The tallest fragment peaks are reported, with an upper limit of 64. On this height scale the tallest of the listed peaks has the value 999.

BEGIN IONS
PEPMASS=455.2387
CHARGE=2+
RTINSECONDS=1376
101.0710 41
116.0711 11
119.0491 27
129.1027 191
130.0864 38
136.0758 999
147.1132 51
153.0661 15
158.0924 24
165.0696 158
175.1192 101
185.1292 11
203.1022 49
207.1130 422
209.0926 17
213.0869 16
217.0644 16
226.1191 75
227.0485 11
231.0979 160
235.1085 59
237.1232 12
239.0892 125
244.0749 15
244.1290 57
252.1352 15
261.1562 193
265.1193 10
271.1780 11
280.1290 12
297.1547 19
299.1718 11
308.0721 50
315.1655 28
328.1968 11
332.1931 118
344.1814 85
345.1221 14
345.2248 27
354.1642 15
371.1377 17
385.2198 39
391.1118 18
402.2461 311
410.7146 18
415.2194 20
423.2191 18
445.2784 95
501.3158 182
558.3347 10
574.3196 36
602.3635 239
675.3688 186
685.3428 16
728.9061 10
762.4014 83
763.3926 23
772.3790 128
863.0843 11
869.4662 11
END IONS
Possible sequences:
1) AYTELANK (0.99)
Intensity explained: 60%
Bond coverage: 6 of 7
Source protein: Treponemal membrane protein (TPE_0312, S5ZXV9)
Neutral mass: 908.463 Da
Fragment matches: 147.1132 = y1 +K | 261.1562 = y2 +N | 332.1931 = y3 +A | 445.2784 = y4 +L | 574.3196 = y5 +E | 675.3688 = y6 +T | 235.1085 = b2 +AY | 129.1027 = y1-H2O | 130.0864 = y1-NH3 | 244.1290 = y2-NH3 | 315.1655 = y3-NH3 | 410.7146 = y7-H2O++ | 207.1130 = a2 | 185.1292 = int LA | 203.1022 = int TE-CO | 213.0869 = int TE-H2O | 231.0979 = int TE | 237.1232 = int YT-CO | 265.1193 = int YT | 299.1718 = int LAN | 344.1814 = int TEL | 415.2194 = int TELA | 136.0758 = Y immonium
Another precursor seems to contribute: M(ox)C(cam)TVGGIR (2+), giving 175.1192 = y1 | 308.0721 = b2 | 345.2248 = y3 | 402.2461 = y4 | 501.3158 = y5 | 602.3635 = y6

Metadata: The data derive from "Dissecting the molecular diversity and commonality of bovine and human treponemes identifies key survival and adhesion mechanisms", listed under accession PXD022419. Sample conditions: organism: Treponema pedis; material: cell pellet. The protease used was trypsin. What were the spectra measured on? Q Exactive.